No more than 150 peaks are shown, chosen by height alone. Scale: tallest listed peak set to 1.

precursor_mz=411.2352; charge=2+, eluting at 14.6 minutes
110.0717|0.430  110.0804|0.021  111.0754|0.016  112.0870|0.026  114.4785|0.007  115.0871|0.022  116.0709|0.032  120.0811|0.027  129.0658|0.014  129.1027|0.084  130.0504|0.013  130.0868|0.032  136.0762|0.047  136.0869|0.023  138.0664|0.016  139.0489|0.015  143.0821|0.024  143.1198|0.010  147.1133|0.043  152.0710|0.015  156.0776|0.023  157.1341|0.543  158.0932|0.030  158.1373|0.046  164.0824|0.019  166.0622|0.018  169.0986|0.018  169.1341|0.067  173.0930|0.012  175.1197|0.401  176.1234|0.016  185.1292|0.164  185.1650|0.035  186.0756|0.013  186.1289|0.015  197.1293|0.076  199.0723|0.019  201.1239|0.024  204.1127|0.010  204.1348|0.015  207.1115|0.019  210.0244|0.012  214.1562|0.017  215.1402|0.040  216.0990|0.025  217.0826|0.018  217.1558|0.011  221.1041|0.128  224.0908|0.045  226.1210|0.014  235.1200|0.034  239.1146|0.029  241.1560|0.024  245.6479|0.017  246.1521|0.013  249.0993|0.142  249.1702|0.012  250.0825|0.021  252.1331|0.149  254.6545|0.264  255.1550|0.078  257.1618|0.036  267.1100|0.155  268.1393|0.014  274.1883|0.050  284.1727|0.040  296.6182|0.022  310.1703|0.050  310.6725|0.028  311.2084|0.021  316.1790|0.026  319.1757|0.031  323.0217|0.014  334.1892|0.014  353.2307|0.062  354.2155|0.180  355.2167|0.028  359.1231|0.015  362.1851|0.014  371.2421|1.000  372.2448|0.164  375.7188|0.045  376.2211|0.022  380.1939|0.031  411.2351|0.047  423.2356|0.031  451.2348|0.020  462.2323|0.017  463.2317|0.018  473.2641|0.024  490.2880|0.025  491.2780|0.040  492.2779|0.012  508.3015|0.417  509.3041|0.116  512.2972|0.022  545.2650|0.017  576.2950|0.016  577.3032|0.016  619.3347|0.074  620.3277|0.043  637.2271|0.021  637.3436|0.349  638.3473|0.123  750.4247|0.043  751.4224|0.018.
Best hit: ALEHPVR (confidence 0.99)
Modifications: none
Chemical formula: C36H60N12O10
Precursor mass error: +0.4 ppm
Backbone bonds with an ion: 6 of 6
Protein's organism: Drosophila melanogaster
Stretches of unproven order: none
Fragment ions:
mz,ion
175.1197,y1
274.1883,y2
371.2421,y3
508.3015,y4
254.6545,y4^2
637.3436,y5
319.1757,y5^2
750.4247,y6
375.7188,y6^2
185.1292,b2
451.2348,b4
226.1210,b4^2
158.0932,y1-NH3
257.1618,y2-NH3
353.2307,y3-H2O
354.2155,y3-NH3
490.2880,y4-H2O
491.2780,y4-NH3
619.3347,y5-H2O
310.1703,y5-H2O^2
157.1341,a2
423.2356,a4
411.2351,p^2
169.1341,internal PV-CO
197.1293,internal PV
235.1200,internal HP
239.1146,internal EH-CO
249.0993,internal EH-H2O
267.1100,internal EH
334.1892,internal HPV
362.1851,internal LEH-H2O
380.1939,internal LEH
463.2317,internal EHPV
110.0717,immonium H
112.0870,immonium R-NH3
111.0754,immonium H+i
158.1373,a2+i
176.1234,y1+i
255.1550,y4^2+i
310.6725,y5-H2O^2+i
355.2167,y3-NH3+i
372.2448,y3+i
376.2211,y6^2+i
492.2779,y4-NH3+i
509.3041,y4+i
638.3473,y5+i
751.4224,y6+i

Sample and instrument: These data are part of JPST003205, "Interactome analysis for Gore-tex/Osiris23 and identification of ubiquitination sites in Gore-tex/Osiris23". Derived from Drosophila melanogaster. The study asks how the ER protein Gore-tex/Osiris23 (Gox) drives nanopore formation in Drosophila olfactory hair cuticle through ER-phagy and endocytosis. Affinity purification mass spectrometry of tagged Gox expressed in S2 cells was used to find interacting proteins, and a PTM analysis mapped Gox ubiquitination sites. Experimental condition: strain: Schneider 2 (S2) cells; material: cultured cells; medium: Sf-900II serum-free medium. The proteins had been digested by trypsin.